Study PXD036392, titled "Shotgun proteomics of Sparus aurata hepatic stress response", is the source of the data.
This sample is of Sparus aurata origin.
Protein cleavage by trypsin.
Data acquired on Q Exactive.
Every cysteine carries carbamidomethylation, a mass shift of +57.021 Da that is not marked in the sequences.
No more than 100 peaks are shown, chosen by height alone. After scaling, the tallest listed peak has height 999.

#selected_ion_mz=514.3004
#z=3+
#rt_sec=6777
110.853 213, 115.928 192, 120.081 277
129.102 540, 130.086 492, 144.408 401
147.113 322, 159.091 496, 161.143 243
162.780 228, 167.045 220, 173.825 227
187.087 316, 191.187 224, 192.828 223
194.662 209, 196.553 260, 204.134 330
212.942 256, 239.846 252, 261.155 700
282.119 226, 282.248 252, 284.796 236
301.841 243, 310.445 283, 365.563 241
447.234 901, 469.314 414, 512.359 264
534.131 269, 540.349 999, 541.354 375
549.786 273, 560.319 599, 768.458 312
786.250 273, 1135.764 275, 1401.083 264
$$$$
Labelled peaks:
y1: 147.11
y2: 204.13
y3: 261.16
y4: 447.23
y5: 560.32
b5: 469.31
b6: 540.35
b8: 768.46
y1-H2O: 129.10
y1-NH3: 130.09
Imm-W: 159.09
b6 iso1: 541.35
Candidates:
1) KGGLIAIDNVLWGGK, probability 99%
Elemental formula: C71H117N19O19
Explained intensity: 49%
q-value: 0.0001
Protein: Catechol-O-methyltransferase domain containing 1 (COMTD1, A0A671WL19)
Residues whose order the peaks leave open: K1-I5, I7-D8, N9-V10